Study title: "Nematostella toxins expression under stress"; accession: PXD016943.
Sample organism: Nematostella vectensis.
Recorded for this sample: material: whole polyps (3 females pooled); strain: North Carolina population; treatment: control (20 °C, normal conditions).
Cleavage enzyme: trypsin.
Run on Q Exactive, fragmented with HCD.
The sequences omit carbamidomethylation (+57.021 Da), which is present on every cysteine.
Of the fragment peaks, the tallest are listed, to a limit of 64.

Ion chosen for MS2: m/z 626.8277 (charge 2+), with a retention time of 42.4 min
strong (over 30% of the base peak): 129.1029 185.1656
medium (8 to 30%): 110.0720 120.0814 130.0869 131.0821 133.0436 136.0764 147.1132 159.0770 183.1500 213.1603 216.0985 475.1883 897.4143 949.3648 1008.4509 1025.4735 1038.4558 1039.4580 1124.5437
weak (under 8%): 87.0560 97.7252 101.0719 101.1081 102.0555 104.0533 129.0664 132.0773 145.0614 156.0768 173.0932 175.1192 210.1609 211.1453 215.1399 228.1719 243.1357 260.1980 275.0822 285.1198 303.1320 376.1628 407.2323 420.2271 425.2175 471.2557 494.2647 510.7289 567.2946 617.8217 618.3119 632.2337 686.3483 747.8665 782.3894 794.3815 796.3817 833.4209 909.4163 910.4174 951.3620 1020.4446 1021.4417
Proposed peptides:
#1 KVQDTNFCIK, probability 99%
Modifications: only the fixed ones | Monoisotopic mass: 1251.6282 Da | Share of listed intensity explained: 46% | Bond coverage: 8 of 9 | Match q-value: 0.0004 | Protein match: Failed axon connections homolog (NEMVEDRAFT_v1g98829, A7RZI7) | Organism: Nematostella vectensis | Precursor neutral mass: 1251.641 Da
Peak annotations: 87.06 = N immonium | 101.07 = Q immonium | 101.11 = a1 | 120.08 = F immonium | 129.10 = y1-H2O | 130.09 = y1-NH3 | 133.04 = C(cam) immonium | 147.11 = y1 | 210.16 = b2-H2O | 211.15 = b2-NH3 | 228.17 = b2 | 260.20 = y2 | 420.23 = y3 | 471.26 = b4 | 567.29 = y4 | 617.82 = parent-H2O^2+ | 618.31 = parent-NH3^2+ | 686.35 = b6 | 782.39 = y6 | 833.42 = b7 | 897.41 = y7 | 1008.45 = y8-NH3 | 1025.47 = y8 | 1124.54 = y9